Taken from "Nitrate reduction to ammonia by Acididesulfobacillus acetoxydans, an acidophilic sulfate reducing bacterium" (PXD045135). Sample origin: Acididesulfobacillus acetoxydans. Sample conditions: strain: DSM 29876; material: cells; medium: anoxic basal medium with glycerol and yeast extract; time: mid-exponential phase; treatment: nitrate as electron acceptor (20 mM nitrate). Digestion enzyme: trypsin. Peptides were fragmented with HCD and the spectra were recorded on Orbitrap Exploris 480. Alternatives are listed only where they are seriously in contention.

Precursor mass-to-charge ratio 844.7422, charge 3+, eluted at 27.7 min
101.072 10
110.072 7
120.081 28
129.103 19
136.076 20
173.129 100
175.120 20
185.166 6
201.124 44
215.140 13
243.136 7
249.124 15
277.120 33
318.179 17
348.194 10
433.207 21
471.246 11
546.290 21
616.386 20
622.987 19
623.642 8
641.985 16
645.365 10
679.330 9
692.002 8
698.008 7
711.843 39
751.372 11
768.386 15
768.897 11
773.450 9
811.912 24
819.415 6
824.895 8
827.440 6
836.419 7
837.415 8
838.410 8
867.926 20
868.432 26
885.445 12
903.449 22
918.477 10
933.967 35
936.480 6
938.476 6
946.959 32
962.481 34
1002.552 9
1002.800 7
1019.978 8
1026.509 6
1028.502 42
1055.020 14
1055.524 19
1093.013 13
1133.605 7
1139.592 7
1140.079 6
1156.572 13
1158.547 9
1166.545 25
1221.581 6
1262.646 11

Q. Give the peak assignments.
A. immonium Q at 101.072 | immonium F at 120.081 | y1-H2O at 129.103 | immonium Y at 136.076 | a2 at 173.129 | b2 at 201.124 | internal FE-CO at 249.124 | internal FE at 277.120 | y3 at 318.179 | b3 at 348.194 | y4 at 433.207 | y5 at 546.290 | y6 at 645.365 | y13-NH3 2+ at 751.372 | y7 at 773.450 | y15 2+ at 867.926 | y15 2+ isotope at 868.432 | y16 2+ at 903.449 | y17 2+ at 946.959 | y18-NH3 2+ at 1019.978 | y18 2+ at 1028.502 | y19 2+ at 1093.013 | y10 at 1133.605 | y20 2+ at 1166.545 | y11 at 1262.646

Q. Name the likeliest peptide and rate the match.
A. TVFEYSASEQQEMTQKVLDNGK, probability 99%
Probably co-isolated: ELIDAGHTVYGLGQGPFSLGTHADNVPQRGDR (4+), giving y1 at 175.120 | b2 at 243.136 | b4 at 471.246 | b8 at 837.415 | b9 at 936.480 | b11 at 1156.572